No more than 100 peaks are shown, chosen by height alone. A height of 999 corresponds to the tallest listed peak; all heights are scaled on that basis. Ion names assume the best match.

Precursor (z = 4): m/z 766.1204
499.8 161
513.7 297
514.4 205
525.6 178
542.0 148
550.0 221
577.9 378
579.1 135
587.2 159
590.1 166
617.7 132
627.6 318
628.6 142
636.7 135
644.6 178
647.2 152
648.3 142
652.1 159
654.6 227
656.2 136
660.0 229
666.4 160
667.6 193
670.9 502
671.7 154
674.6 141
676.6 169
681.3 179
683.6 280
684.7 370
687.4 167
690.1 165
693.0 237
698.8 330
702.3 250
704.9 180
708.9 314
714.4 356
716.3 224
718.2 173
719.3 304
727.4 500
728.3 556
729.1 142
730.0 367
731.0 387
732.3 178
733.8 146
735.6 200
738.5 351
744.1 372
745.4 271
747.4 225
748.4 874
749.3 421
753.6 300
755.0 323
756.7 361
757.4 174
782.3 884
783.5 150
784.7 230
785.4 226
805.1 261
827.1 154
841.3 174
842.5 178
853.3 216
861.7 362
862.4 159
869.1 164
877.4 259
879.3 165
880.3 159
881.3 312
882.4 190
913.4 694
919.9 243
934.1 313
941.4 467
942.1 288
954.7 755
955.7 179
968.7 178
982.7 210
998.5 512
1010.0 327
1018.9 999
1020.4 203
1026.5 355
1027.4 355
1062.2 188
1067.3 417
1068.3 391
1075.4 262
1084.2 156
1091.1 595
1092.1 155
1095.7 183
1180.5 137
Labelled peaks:
- y17++, 1018.9
- y6, 782.3
- y16++, 954.7
- b9, 913.4
- b20++, 1091.1
- b12++, 670.9
- b13++, 727.4
- b17++, 941.4
- y9, 1067.3
- b11++, 577.9
- y15++, 861.7
- b10 or b19++, 1026.5
- y7, 881.3
- y14++, 805.1
- b16++, 877.4
- y13++, 747.4
- y7 isotope, 882.4
- y10, 1180.5
- b6, 656.2
Sequences that fit:
1) KIEDAVDAAIQWLDANQLGEVDEFEDK [99%]
Modified residues: none | Calculated mass: 3060.4564 Da | Intensity explained: 30% | Residues whose order the peaks leave open: K1-V6, D7-A9, A15-N16, G19-E20, D22-K27

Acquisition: The enzyme used for digestion was trypsin. The method of fragmentation was CID. Fragment m/z values are accurate only to about 0.5.